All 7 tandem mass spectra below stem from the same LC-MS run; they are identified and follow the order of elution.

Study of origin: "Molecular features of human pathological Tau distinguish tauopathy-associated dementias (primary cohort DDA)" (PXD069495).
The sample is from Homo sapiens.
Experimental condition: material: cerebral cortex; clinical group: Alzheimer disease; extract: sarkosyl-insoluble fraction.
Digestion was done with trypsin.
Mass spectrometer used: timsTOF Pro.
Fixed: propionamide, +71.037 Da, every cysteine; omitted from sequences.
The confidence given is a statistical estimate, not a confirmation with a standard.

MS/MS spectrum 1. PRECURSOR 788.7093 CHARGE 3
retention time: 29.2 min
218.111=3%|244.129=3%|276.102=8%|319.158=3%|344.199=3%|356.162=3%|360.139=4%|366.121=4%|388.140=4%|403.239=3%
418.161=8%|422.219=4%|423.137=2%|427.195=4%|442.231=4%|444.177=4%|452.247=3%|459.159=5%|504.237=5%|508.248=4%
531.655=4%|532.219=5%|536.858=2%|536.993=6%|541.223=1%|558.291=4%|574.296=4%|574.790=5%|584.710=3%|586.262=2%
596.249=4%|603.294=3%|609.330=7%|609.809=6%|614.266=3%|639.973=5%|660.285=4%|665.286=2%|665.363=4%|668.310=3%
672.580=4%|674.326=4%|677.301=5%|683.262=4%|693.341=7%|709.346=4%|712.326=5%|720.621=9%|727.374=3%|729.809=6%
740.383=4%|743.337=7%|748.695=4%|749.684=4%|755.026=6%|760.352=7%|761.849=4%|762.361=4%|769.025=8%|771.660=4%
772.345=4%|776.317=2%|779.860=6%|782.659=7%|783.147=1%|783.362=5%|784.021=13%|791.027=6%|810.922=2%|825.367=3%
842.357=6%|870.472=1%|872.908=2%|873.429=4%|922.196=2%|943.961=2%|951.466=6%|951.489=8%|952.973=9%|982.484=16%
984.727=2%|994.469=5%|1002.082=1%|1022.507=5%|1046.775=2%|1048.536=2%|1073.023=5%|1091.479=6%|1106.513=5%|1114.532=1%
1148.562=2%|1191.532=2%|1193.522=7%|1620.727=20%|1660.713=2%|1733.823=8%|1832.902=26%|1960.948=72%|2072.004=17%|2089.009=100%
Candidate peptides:
1. TCQGAVITGQQCEGTGEEVRR (0.90)
Protein match: Adhesion G protein-coupled receptor B3 (ADGRB3, O60242)
Protein positions: 481-501
Taxon: Homo sapiens
Fragment annotation: 276.10: b2 | 508.25: y9-NH3 2+ | 532.22: b5 | 614.27: b6-NH3 | 755.03: y20 3+ | 760.35: y13 2+ | 943.96: y17-NH3 2+ | 1620.73: y14 | 1733.82: y15 | 1832.90: y16 | 1960.95: y18 | 2089.01: y19

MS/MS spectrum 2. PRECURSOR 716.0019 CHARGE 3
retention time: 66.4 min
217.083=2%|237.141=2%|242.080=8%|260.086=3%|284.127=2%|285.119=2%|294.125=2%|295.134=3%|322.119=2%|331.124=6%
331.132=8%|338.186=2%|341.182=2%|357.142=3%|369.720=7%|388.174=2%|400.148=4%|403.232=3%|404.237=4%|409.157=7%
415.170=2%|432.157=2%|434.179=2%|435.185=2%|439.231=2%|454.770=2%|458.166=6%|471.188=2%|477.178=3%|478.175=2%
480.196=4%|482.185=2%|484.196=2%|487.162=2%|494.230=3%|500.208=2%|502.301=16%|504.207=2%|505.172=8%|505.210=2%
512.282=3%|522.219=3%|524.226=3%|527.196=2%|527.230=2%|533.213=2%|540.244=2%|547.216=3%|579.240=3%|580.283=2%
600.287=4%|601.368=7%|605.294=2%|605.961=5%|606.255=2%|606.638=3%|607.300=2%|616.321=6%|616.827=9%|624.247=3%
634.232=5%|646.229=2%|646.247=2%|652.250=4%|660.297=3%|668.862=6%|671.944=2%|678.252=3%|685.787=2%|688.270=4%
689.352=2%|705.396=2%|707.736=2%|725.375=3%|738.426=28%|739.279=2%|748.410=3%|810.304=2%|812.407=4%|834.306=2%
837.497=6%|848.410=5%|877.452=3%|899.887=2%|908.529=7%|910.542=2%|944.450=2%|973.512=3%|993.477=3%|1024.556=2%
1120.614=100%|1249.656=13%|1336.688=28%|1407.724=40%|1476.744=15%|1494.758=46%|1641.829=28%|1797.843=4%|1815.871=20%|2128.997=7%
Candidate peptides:
1. DSGACFSASEPDAVHVVLDR (0.99)
Protein match: Glutamine amidotransferase-like class 1 domain-containing protein 1 (GATD1, Q8NB37)
Protein positions: 175-194
Taxon: Homo sapiens
Fragment annotation: 217.08: int SE | 242.08: b3-H2O | 260.09: b3 | 331.12: b4 | 369.72: y6 2+ | 403.23: y3 | 409.16: int CFS | 454.77: y8 2+ | 477.18: a5 | 480.20: int ACFS | 487.16: b5-H2O | 502.30: y4 | 505.17: b5 | 512.28: y9 2+ | 601.37: y5 | 616.32: y11-H2O 2+ | 616.83: y11-H2O 2+ M+1 | 634.23: b6-H2O | 738.43: y6 | 739.28: b7 | 810.30: b8 | 812.41: y15-H2O 2+ | 837.50: y7 | 908.53: y8 | 1120.61: y10 | 1249.66: y11 | 1336.69: y12 | 1407.72: y13 | 1476.74: y14-H2O | 1494.76: y14 | 1641.83: y15 | 1815.87: y16

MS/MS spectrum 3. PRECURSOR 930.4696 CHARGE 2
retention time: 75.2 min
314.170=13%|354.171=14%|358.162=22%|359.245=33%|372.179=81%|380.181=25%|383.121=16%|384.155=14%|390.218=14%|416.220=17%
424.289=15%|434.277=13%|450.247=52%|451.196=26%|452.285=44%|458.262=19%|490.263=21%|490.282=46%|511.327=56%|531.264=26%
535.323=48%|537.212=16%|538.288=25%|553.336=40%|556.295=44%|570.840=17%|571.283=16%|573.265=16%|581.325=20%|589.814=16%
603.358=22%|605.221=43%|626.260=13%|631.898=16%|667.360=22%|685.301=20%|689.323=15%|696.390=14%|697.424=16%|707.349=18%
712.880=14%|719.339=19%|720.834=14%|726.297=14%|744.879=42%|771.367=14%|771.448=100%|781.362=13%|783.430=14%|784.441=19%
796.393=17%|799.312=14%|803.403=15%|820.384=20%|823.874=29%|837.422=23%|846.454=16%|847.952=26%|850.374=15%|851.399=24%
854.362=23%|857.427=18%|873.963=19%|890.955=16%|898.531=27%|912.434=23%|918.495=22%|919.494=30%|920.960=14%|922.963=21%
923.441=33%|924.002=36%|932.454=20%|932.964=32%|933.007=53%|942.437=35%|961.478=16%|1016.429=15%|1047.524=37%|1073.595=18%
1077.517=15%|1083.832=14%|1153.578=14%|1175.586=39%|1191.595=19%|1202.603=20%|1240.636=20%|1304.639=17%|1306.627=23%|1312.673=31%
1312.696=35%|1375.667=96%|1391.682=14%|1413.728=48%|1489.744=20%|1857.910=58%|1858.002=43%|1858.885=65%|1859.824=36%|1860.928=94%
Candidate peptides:
1. EIEIAEQEM(ox)PALMALR (0.99)
Protein match: Adenosylhomocysteinase 3 (AHCYL2, Q96HN2)
Protein positions: 200-215
Taxon: Homo sapiens
Fragment annotation: 314.17: int EIA | 354.17: b3-H2O | 359.25: y3 | 372.18: b3 | 490.28: y4 | 538.29: b5-H2O | 556.30: b5 | 603.36: y5 | 712.88: y13-CH4SO 2+ | 744.88: y13 2+ | 771.45: y7 | 857.43: y15-NH3 2+ | 918.50: y8 | 942.44: b8 | 1047.52: y9 | 1175.59: y10 | 1240.64: y11-CH4SO | 1304.64: y11 | 1375.67: y12

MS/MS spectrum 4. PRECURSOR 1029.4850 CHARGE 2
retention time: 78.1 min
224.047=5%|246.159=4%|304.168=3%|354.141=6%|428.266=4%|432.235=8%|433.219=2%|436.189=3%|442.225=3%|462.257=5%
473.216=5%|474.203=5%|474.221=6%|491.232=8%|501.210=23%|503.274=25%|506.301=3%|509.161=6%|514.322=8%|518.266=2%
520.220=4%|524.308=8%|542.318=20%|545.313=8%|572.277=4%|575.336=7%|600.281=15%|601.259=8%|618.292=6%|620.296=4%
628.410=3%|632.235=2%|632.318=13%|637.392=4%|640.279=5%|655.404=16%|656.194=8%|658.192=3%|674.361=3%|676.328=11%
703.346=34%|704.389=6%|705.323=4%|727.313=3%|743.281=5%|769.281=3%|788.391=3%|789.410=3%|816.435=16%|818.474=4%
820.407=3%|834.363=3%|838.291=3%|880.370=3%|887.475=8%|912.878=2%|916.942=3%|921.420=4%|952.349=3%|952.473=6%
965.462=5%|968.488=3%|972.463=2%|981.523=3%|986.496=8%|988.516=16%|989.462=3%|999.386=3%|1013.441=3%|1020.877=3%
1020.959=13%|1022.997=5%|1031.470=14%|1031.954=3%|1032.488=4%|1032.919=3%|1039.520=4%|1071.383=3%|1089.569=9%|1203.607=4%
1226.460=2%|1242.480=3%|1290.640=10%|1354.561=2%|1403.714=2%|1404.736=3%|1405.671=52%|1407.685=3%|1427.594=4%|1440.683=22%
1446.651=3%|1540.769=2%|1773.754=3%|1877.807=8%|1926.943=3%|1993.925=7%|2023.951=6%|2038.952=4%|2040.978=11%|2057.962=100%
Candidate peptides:
1. EGQGFVSEDEYLEISDIK (0.90)
Protein match: Opioid-binding protein/cell adhesion molecule (OPCML, Q14982)
Protein positions: 176-193
Taxon: Homo sapiens
Fragment annotation: 354.14: b4-H2O | 462.26: y4 | 501.21: b5-H2O | 575.34: y5 | 600.28: b6-H2O | 601.26: b6-NH3 | 618.29: b6 | 704.39: y6 | 705.32: b7 | 834.36: b8 | 1020.96: p-NH3 2+ | 1354.56: b12 | 1440.68: y12 | 2057.96: p

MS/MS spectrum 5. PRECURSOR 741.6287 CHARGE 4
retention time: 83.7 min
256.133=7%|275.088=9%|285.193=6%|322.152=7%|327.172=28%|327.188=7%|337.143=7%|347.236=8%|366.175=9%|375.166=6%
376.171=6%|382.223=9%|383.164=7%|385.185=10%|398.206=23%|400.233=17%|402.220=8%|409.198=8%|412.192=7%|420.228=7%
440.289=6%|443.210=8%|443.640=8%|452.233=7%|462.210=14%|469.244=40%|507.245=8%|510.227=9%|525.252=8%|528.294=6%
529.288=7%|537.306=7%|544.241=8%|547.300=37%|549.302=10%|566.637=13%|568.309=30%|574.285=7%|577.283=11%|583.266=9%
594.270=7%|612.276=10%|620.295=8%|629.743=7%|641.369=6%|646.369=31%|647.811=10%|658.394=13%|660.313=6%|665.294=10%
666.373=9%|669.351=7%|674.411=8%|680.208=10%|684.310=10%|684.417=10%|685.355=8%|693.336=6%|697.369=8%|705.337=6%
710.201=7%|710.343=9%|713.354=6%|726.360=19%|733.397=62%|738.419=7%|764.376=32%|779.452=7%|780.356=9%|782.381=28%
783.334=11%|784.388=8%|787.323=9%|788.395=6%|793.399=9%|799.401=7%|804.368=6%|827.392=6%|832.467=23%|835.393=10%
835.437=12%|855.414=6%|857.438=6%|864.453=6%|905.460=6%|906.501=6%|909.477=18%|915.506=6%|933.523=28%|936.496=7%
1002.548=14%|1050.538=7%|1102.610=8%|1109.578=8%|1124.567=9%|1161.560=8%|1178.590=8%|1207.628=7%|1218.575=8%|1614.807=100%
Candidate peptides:
1. (ac)-AAAAAAVGPGAGGAGSAVPGGAGPCATVSVFPGAR (0.90)
Protein match: Histone-arginine methyltransferase CARM1 (CARM1, Q86X55)
Protein positions: 2-36
Taxon: Homo sapiens
Fragment annotation: 256.13: b3 | 327.17: b4 | 382.22: y4-H2O | 398.21: b5 | 400.23: y4 | 469.24: b6 | 547.30: y5 | 568.31: b7 | 646.37: y6 | 733.40: y7 | 799.40: y17-NH3 2+ | 832.47: y8 | 857.44: y18 2+ | 915.51: y9-H2O | 933.52: y9 | 1161.56: b16-H2O | 1178.59: y11 | 1614.81: y17

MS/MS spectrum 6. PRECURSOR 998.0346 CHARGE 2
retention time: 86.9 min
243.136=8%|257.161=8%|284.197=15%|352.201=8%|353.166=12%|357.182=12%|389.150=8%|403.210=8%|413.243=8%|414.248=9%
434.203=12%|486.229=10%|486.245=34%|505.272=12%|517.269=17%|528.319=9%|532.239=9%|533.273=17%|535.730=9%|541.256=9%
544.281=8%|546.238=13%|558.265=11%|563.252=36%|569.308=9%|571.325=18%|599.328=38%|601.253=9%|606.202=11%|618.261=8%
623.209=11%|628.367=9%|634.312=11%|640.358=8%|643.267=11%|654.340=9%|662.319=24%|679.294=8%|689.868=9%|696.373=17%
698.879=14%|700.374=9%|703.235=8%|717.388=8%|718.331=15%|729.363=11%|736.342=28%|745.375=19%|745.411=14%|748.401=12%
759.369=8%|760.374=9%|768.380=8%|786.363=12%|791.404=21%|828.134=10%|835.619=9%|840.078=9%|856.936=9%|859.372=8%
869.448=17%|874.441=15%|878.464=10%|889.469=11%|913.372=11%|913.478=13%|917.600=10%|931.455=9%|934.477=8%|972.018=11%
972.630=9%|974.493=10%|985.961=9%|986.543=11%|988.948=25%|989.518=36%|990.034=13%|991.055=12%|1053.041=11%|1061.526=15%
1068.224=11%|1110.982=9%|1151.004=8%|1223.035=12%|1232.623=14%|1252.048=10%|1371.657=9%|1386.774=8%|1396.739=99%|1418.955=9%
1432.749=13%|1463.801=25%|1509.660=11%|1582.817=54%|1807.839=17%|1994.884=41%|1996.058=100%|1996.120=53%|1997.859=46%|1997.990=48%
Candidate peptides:
1. VAIEWPGANAQLLEIDQK (0.90)
Protein match: Engulfment and cell motility protein 2 (ELMO2, Q96JJ3)
Protein positions: 10-27
Taxon: Homo sapiens
Fragment annotation: 257.16: y2-H2O | 284.20: b3 | 413.24: b4 | 571.33: a5 | 599.33: b5 | 689.87: y13-H2O 2+ | 696.37: b6 | 698.88: y13 2+ | 745.41: y6 | 986.54: y8 | 989.52: p-NH3 2+ | 1232.62: b12-H2O | 1396.74: y13 | 1582.82: y14

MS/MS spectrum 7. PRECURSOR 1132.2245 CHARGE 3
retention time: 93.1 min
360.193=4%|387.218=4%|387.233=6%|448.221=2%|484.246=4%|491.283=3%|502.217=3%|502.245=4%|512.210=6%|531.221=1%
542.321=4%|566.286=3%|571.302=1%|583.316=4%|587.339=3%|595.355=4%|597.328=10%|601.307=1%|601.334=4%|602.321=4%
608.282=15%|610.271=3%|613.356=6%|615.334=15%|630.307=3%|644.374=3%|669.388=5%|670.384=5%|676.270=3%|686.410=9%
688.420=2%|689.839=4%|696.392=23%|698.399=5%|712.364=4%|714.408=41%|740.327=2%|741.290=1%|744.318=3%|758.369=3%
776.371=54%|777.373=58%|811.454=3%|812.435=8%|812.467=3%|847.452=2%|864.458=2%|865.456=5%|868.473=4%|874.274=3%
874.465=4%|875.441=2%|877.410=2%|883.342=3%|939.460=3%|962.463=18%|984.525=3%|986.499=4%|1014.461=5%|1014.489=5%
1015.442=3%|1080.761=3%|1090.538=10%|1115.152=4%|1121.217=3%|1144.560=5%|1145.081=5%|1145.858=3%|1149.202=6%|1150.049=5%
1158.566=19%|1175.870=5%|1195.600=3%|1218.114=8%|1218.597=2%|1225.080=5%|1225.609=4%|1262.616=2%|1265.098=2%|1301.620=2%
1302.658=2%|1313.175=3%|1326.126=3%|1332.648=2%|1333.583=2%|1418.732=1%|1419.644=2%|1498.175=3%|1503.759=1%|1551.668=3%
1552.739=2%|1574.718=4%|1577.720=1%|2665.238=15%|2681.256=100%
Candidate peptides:
1. ATLTDLVPGTEYGVGISAVMNSQQSVPATM(ox)NAR (0.90)
Protein match: Tenascin-R (TNR, Q92752)
Protein positions: 651-683
Taxon: Homo sapiens
Fragment annotation: 360.19: y3 | 387.22: b4 | 484.25: b5-H2O | 502.25: b5 | 531.22: int PATM(ox)N | 587.34: a6 | 597.33: b6-H2O | 608.28: y5 | 615.33: b6 | 686.41: a7 | 696.39: b7-H2O | 714.41: b7 | 758.37: y7-H2O | 776.37: y7 | 811.45: b8 | 868.47: b9 | 875.44: y8 | 962.46: y9 | 1090.54: y10 | 1218.60: y11 | 1332.65: y26-NH3 2+ | 1419.64: y13 | 2681.26: y26